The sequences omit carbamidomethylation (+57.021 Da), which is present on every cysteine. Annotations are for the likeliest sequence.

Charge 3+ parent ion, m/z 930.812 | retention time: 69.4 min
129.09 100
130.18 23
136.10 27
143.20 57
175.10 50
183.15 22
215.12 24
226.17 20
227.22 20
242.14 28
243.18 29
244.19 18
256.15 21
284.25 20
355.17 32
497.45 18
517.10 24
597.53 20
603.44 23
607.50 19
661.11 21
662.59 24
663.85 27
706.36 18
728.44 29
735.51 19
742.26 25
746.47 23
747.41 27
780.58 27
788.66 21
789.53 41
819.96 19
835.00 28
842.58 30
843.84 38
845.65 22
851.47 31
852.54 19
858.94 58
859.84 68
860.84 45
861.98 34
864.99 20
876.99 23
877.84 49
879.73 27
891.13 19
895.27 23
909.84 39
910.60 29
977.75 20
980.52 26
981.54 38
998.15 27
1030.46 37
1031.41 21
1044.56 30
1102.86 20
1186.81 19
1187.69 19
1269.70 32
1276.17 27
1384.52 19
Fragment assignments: 129.09 (b_2++); 175.10 (y_1+); 256.15 (b_2+); 728.44 (b_6-H2O+); 746.47 (b_6+); 780.58 (y_12-H2O++); 789.53 (y_12++); 864.99 (b_14-H2O++); 909.84 (y_14++); 1044.56 (y_8+)
Top candidate: IK[+14.0157]IEFTPEQIEEFKEAFM[+15.9949]LFDR (confidence 15%); else IKIE[+14.0157]FTPEQIEEFKEAFM[+15.9949]LFDR (confidence 10%); else IKIEFTPEQIEEFK[+14.0157]EAFM[+15.9949]LFDR (confidence 5%)
These differ only in where the modification sits.

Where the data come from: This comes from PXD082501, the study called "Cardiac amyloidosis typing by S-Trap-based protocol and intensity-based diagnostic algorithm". The biological source of the sample is Homo sapiens. Conditions of this sample: material: endomyocardial biopsy, amyloid-rich microdissected area; clinical group: cardiac amyloidosis; extract: S-Trap tryptic digest. Proteins were subjected to digestion with trypsin. The instrument in this experiment was Orbitrap Fusion; ions were fragmented by HCD. Fragment tolerance: 0.5 m/z.